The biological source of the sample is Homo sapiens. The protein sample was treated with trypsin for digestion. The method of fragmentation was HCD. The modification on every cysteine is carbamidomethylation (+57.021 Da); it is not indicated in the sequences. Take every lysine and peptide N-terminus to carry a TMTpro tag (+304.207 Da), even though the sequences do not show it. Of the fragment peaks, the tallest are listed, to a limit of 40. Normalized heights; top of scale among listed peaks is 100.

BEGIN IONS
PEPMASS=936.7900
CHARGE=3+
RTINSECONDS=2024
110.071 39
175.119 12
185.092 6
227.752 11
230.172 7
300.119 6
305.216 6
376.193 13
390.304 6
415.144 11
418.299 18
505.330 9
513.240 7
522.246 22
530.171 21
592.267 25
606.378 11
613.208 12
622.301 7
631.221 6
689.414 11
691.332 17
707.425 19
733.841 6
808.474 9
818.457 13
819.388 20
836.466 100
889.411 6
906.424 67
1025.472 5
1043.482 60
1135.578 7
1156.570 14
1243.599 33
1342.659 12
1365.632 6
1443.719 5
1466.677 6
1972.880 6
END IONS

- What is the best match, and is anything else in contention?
  - LSTTEPSDDDTVSLHSQVSESNR	near certain, 99%

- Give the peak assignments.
  175.12 (y1); 376.19 (y3); 592.27 (y5); 691.33 (y6); 819.39 (y7); 906.42 (y8); 1043.48 (y9); 522.25 (y9²⁺); 1156.57 (y10); 1243.60 (y11); 622.30 (y11²⁺); 1342.66 (y12); 1443.72 (y13); 1972.88 (y18); 418.30 (b1); 505.33 (b2); 606.38 (b3); 707.43 (b4); 836.47 (b5); 1135.58 (b8); 1365.63 (b10); 1466.68 (b11); 1025.47 (y9-H2O); 513.24 (y9-H2O²⁺); 689.41 (b4-H2O); 818.46 (b5-H2O); 390.30 (a1); 808.47 (a5); 185.09 (int(PS)); 300.12 (int(PSD)); 415.14 (int(PSDD)); 530.17 (int(PSDDD)); 631.22 (int(PSDDDT)); 110.07 (imm H); 305.22 (intact tag)